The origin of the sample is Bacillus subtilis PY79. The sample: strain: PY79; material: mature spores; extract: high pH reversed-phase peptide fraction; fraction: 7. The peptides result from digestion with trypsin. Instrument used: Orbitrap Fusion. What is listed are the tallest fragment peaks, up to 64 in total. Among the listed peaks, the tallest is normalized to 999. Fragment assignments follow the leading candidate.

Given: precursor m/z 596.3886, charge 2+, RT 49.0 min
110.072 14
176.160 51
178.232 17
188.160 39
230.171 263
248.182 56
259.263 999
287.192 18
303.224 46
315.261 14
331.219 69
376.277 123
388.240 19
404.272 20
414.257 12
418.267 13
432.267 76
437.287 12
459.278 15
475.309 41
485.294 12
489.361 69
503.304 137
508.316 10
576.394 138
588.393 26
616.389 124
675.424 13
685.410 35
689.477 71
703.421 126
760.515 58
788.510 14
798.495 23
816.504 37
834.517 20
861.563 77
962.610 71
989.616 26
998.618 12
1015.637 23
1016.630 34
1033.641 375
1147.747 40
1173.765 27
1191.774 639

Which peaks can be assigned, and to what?
230.171,intact tag
303.224,a1
331.219,b1
376.277,y1
404.272,a2
414.257,b2-H2O
432.267,b2
475.309,a3
485.294,b3-H2O
489.361,y2
503.304,b3
576.394,y3
588.393,a4
616.389,b4
675.424,a5
685.410,b5-H2O
689.477,y4
703.421,b5
760.515,y5
788.510,a6
798.495,b6-H2O
816.504,b6
861.563,y6
1191.774,prec

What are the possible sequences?
[TMT6plex]-TTALSLK[TMT6plex]
Match confidence: very strong

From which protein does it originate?
DNA replication and repair protein RecF (recF, P05651), residues 290 to 296.

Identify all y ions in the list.
y1, y2, y3, y4, y5 and y6.

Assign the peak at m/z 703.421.
The ion observed at m/z 703.421 is b5. It represents the first 5 residues (TTALS), charge 1+.